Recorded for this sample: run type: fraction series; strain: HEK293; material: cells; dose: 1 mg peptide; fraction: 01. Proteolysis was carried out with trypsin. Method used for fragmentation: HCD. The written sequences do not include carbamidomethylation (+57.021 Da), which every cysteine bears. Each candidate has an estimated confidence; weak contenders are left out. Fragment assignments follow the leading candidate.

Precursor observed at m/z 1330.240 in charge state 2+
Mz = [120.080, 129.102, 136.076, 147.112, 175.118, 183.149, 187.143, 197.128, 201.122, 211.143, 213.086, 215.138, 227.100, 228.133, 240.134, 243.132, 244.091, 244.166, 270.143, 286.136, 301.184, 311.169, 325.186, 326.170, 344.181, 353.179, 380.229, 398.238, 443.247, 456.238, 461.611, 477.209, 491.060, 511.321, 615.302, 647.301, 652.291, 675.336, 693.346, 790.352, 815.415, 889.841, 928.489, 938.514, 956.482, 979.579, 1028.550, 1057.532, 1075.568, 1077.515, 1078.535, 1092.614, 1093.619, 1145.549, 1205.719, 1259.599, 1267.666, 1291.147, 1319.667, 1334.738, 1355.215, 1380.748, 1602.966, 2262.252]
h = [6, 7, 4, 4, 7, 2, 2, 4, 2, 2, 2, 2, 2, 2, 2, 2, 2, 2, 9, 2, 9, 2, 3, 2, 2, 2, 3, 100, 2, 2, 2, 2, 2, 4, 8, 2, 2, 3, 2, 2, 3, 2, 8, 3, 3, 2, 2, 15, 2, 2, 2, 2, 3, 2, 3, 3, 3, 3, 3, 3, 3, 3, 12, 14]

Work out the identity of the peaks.
147.112 is y1, 301.184 is y3, 398.238 is y4, 511.321 is y5, 938.514 is y9, 1602.966 is y15, 215.138 is b2, 344.181 is b3, 443.247 is b4, 815.415 is b7, 928.489 is b8, 1057.532 is b9, 1267.666 is b11, 1380.748 is b12, 2262.252 is b20, 129.102 is y1-H2O, 380.229 is y4-H2O, 197.128 is b2-H2O, 326.170 is b3-H2O, 187.143 is a2, 183.149 is int PL-CO, 211.143 is int PL, 227.100 is int EP, 243.132 is int EL

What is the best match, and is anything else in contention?
LTEVKDELEPLLELVEQGIIPPGK (confidence 0.99)

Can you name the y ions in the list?
y1, y3, y4, y5, y9 and y15.

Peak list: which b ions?
b2, b3, b4, b7, b8, b9, b11, b12 and b20.